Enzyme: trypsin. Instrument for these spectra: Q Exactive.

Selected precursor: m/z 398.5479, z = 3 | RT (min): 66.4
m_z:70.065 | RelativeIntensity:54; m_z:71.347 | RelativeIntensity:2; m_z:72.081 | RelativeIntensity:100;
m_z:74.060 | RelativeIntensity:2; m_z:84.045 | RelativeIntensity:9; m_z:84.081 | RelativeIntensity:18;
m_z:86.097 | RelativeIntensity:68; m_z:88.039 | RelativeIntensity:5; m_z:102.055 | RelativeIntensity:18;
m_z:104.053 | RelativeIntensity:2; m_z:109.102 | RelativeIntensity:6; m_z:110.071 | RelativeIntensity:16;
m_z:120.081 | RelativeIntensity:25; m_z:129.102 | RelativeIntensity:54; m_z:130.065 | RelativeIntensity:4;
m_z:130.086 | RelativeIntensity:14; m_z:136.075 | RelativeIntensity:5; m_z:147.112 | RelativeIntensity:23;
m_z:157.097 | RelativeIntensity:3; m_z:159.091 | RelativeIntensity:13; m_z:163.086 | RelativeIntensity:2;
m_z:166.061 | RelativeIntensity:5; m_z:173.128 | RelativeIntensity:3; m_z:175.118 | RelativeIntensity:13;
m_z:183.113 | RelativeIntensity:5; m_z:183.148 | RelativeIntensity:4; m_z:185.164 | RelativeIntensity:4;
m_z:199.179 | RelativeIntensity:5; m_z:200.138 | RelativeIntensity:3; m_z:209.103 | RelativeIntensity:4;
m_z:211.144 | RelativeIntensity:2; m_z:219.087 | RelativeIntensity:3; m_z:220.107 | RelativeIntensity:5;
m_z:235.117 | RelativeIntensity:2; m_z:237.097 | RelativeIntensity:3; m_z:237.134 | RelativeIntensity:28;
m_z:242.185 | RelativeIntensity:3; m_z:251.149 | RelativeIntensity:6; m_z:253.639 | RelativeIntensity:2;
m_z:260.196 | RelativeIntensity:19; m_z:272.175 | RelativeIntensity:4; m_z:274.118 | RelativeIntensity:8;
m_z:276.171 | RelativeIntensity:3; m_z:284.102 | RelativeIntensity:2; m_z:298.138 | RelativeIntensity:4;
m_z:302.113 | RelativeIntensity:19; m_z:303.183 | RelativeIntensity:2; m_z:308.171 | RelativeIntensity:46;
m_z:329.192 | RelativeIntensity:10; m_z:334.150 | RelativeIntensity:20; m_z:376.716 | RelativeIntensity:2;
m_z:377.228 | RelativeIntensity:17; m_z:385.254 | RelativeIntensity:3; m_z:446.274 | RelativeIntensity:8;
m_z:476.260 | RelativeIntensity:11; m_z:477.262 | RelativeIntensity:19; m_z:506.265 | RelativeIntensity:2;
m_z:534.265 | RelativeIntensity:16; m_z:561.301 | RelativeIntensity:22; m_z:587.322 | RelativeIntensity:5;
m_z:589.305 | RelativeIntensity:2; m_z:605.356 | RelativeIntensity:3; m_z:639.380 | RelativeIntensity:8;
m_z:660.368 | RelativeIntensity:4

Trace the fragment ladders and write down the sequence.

The precursor is at m/z 398.5479, its charge is 3+, and its neutral mass is 1192.622 Da.

We read the y series from the C-terminus, starting from water plus a proton (19.018):
y1 147.112: +128.094 = K
y2 260.196: +113.084 = L/I
y3 446.274: +186.078 = W
y4 561.301: +115.027 = D
y5 660.368: +99.067 = V
Beyond the last y ion, up to the whole peptide (MH+): 533.26 = residues not identified by this step

b series from the N-terminal end, starting value H+ (1.007):
b2 237.134: +236.127 = possibly H + V
b3 308.171: +71.037 = A
b5 534.265: +226.094 = possibly E + P

Partial sequence: {236.127}A{226.094}VDWLK. Leu and Ile weigh the same, so both are written L.

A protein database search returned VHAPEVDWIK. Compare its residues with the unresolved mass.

236.127 = VH (calculated 236.127)
226.094 = PE (calculated 226.095)
Peptide mass: 1192.624 Da (calculated).

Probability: 99%
Fragment annotation: Imm-P (70.065), Imm-V (72.081), y1^2 (74.060), Imm-E-H2O (84.045), Imm-K-NH3 (84.081), Imm-L/I (86.097), Imm-D (88.039), Imm-E (102.055), Imm-H (110.071), y1-H2O (129.102), y1-NH3 (130.086), y1 (147.112), Imm-W (159.091), internal-HA (209.103), b2 (237.134), y2-H2O (242.185), y2 (260.196), internal-DW-CO (274.118), internal-APE (298.138), internal-DW (302.113), b3 (308.171), y3 (446.274), b5 (534.265), y4 (561.301), y5 (660.368)